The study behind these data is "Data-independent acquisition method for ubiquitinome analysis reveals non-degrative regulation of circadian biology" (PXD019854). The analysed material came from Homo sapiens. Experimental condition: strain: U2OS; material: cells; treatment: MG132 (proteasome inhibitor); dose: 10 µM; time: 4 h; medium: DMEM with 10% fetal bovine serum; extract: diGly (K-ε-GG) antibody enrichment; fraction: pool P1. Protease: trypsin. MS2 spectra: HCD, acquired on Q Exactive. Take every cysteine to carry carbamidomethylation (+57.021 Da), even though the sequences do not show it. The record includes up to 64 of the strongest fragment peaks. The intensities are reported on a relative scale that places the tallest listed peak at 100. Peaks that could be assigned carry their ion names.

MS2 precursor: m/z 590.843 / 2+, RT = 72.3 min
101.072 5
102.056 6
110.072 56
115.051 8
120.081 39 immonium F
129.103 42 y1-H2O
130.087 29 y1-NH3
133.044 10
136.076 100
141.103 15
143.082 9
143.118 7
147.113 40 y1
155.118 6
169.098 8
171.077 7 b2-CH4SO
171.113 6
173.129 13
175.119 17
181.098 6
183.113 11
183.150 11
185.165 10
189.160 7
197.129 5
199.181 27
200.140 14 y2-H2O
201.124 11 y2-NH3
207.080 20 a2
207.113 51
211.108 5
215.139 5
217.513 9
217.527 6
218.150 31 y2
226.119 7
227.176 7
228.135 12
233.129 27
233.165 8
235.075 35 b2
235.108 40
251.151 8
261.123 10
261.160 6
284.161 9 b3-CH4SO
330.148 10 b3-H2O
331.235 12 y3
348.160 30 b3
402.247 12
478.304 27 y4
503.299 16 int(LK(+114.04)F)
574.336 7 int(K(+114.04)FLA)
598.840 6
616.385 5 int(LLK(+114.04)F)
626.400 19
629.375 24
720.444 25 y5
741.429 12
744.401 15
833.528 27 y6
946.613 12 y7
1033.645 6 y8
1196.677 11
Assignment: M(+15.99)SLLK(+114.04)FLAK (confidence 0.99)
Mods: oxidation on M1 and a diglycine remnant of ubiquitin on K5
Theoretical neutral mass: 1179.6686 Da
Intensity explained: 41%
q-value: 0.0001
Organism: Homo sapiens
Observed mass: 1179.671 Da
Residues the ladder does not order: none